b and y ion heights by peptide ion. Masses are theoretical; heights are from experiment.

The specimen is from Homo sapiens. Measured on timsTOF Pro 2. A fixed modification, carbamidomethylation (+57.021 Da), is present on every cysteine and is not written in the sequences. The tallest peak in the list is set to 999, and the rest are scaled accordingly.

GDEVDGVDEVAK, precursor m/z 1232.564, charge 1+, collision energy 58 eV
[218.150,506] y2, [302.098,567] b3, [317.218,321] y3, [401.167,987] b4, [446.261,481] y4, [516.194,604] b5, [561.288,974] y5, [573.215,284] b6,
[660.356,358] y6, [672.284,654] b7, [717.378,999] y7, [787.310,136] b8, [832.405,617] y8, [916.353,789] b9, [931.473,321] y9, [1015.421,419] b10,
[1060.516,666] y10, [1086.459,345] b11

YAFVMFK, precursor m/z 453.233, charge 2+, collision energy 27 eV
[235.108,562] b2, [294.181,815] y2, [382.176,505] b3, [425.222,999] y3, [481.245,299] b4, [524.290,448] y4, [671.359,941] y5, [742.396,678] y6

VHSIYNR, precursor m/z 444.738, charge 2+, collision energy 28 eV
[237.135,172] b2, [289.162,105] y2, [324.167,105] b3, [452.225,67] y3, [565.309,134] y4, [652.341,999] y5, [714.357,14] b6, [789.400,85] y6

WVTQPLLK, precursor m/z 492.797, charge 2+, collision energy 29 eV
[260.197,460] y2, [373.281,356] y3, [470.334,999] y4, [598.392,200] y5, [699.440,591] y6, [798.508,487] y7

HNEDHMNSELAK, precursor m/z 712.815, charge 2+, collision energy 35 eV
[218.150,310] y2, [252.109,562] b2, [331.234,379] y3, [381.152,115] b3, [460.277,356] y4, [496.179,999] b4, [547.309,264] y5, [633.238,344] b5,
[661.352,436] y6, [764.278,562] b6, [792.392,620] y7, [878.321,574] b7, [929.451,700] y8, [965.353,368] b8, [1173.521,482] y10, [1287.563,241] y11

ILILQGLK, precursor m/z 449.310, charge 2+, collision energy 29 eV
[227.175,244] b2, [260.197,213] y2, [317.218,202] y3, [340.259,154] b3, [445.277,622] y4, [558.361,861] y5, [671.445,999] y6, [784.529,468] y7

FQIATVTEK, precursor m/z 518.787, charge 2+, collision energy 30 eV
[276.134,255] b2, [276.155,177] y2, [377.203,586] y3, [389.218,158] b3, [460.255,97] b4, [476.271,277] y4, [561.303,29] b5, [577.319,561] y5,
[648.356,821] y6, [761.419,270] b7, [761.440,999] y7, [889.499,70] y8

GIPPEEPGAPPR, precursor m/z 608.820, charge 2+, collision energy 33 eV
[369.224,388] y3, [497.283,805] y5, [594.336,879] y6, [723.378,656] y7, [777.378,164] b8, [852.421,358] y8, [949.474,999] y9, [1046.526,373] y10